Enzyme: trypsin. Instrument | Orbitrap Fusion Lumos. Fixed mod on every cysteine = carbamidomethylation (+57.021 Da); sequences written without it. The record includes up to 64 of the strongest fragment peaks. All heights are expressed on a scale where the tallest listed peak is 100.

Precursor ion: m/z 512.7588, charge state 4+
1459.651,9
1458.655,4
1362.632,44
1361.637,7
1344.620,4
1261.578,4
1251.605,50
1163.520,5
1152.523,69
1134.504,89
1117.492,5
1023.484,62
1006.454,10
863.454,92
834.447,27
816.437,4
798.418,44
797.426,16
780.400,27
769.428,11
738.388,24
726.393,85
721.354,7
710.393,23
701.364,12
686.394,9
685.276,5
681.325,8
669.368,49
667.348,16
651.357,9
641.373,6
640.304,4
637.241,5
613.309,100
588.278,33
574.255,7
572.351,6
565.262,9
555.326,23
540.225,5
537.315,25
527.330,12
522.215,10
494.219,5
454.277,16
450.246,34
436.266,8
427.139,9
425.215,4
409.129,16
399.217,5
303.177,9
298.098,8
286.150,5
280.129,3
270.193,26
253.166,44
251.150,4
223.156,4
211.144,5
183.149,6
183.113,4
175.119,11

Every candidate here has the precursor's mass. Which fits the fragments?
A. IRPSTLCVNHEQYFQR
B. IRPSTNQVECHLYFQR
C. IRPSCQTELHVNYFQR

B, that is, IRPSTNQVECHLYFQR.

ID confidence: 0.99
Marked peaks: 175.119 [y1], 303.177 [y2], 450.246 [y3], 613.309 [y4], 726.393 [y5], 863.454 [y6], 1023.484 [y7], 1152.523 [y8], 1251.605 [y9], 270.193 [b2], 454.277 [b4], 555.326 [b5], 669.368 [b6], 797.426 [b7], 399.217 [b7^2+], 286.150 [y2-NH3], 1006.454 [y7-NH3], 1361.637 [y10-H2O], 1362.632 [y10-NH3], 681.325 [y10-H2O^2+], 253.166 [b2-NH3], 436.266 [b4-H2O], 537.315 [b5-H2O], 651.357 [b6-H2O], 780.400 [b7-NH3], 527.330 [a5], 641.373 [a6], 769.428 [a7], 223.156 [internal-HL-CO], 251.150 [internal-HL], 298.098 [internal-CH], 409.129 [internal-ECH-H2O], 427.139 [internal-ECH], 540.225 [internal-ECHL]